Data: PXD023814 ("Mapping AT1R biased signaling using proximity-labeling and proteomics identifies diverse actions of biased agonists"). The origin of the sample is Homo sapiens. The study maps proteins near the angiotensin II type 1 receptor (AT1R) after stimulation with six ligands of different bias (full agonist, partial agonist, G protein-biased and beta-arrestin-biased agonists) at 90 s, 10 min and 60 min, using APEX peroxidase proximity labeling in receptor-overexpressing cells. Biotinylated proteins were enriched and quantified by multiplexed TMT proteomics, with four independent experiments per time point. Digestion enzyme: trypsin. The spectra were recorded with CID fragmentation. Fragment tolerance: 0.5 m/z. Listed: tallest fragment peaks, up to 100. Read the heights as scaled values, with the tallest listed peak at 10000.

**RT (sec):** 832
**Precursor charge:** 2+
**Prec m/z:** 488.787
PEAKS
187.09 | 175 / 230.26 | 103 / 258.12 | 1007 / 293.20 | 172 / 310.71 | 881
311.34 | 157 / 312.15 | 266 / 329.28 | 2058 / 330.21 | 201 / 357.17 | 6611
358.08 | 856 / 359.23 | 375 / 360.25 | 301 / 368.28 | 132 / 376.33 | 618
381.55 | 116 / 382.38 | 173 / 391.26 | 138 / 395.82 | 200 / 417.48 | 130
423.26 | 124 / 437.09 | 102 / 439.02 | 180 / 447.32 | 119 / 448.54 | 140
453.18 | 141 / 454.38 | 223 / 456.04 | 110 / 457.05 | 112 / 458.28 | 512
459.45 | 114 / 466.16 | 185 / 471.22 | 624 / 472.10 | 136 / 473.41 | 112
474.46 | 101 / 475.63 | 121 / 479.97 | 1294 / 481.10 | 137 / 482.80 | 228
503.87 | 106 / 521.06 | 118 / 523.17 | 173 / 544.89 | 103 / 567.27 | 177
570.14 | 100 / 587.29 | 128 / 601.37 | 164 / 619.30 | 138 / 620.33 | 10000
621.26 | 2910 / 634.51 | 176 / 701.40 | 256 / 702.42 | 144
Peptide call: GEAVPFK(tmt) (0.98)
Theoretical neutral mass: 975.5592 Da
Intensity explained: 76%
Backbone bonds with an ion: 5 of 6
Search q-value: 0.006
Measured neutral mass: 975.559 Da
Residues the ladder does not order: G1-E2
Interpreted peaks: {"b3": 258.12, "a4": 329.28, "b4": 357.17, "b4+i": 358.08, "y1": 376.33, "y5^2": 395.82, "b5": 454.38, "precursor-H2O^2": 479.97, "y3": 620.33, "y3+i": 621.26, "y4-H2O": 701.40}